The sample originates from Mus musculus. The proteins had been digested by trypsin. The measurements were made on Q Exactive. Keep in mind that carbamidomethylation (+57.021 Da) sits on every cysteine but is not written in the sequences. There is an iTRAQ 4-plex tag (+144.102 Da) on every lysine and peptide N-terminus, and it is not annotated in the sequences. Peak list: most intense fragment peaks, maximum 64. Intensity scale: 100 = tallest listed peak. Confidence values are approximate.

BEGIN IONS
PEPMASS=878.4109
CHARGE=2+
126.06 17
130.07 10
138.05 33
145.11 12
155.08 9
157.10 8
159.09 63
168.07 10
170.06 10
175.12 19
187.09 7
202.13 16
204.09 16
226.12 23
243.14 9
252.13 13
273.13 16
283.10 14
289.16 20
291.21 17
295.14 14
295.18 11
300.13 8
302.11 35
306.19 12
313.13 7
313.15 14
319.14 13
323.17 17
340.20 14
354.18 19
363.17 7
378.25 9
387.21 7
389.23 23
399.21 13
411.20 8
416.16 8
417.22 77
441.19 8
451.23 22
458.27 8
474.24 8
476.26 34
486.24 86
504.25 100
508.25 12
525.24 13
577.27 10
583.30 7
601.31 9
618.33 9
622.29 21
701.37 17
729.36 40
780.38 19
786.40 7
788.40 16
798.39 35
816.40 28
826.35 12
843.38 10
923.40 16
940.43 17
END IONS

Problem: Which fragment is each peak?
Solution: 319.14 = y2 | 843.38 = y8 | 940.43 = y9 | 202.13 = b1 | 289.16 = b2 | 417.22 = b3 | 504.25 = b4 | 601.31 = b5 | 729.36 = b6 | 816.40 = b7 | 302.11 = y2-NH3 | 416.16 = y3-NH3 | 826.35 = y8-NH3 | 923.40 = y9-NH3 | 399.21 = b3-H2O | 486.24 = b4-H2O | 583.30 = b5-H2O | 798.39 = b7-H2O | 389.23 = a3 | 476.26 = a4 | 701.37 = a6 | 788.40 = a7 | 155.08 = int PG | 226.12 = int PQ | 252.13 = int PPG | 295.14 = int QSP-H2O | 300.13 = int QGN | 313.15 = int QSP | 323.17 = int PPGA | 354.18 = int PGAQ | 411.20 = int PGAQG | 451.23 = int PPGAQ | 508.25 = int PPGAQG | 525.24 = int PGAQGN | 159.09 = imm. W | 145.11 = intact tag

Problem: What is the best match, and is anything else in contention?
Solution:
1. GSQSPQSPPGAQGNWN (confidence 0.99)